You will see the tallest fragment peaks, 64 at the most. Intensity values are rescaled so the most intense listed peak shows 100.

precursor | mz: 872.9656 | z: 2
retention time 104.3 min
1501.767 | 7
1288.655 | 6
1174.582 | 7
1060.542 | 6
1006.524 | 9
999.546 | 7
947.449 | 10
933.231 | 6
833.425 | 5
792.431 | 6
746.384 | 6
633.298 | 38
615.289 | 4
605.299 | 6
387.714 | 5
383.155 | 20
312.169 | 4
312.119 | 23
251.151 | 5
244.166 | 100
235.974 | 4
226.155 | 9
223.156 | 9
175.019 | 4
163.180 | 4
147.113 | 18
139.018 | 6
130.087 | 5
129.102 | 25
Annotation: 129.102: y1-18, 130.087: y1-17, 147.113: y1, 223.156: int IH-28, 226.155: y2-18, 244.166: y2, 251.151: int IH, 312.119: b3, 383.155: b4, 605.299: a6, 615.289: b6-18, 633.298: b6, 746.384: b7, 947.449: b9, 999.546: y9, 1060.542: b10, 1174.582: b11, 1501.767: b14
Peptide candidates:
* (pyro)-QEAAIHISNLNLVDPK (0.99)
Modifications: cyclisation to pyroglutamate on the N-terminus | Monoisotopic mass: 1743.9155 Da | Share of listed intensity explained: 84% | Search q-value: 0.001 | Neutral mass: 1743.917 Da | Residues whose order the peaks leave open: Q1-A3, I5-H6, S8-N9, L12-D14

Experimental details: Conditions of this sample: organism: human gut metagenome; material: feces. The digesting enzyme was trypsin. The data come from Q Exactive HF.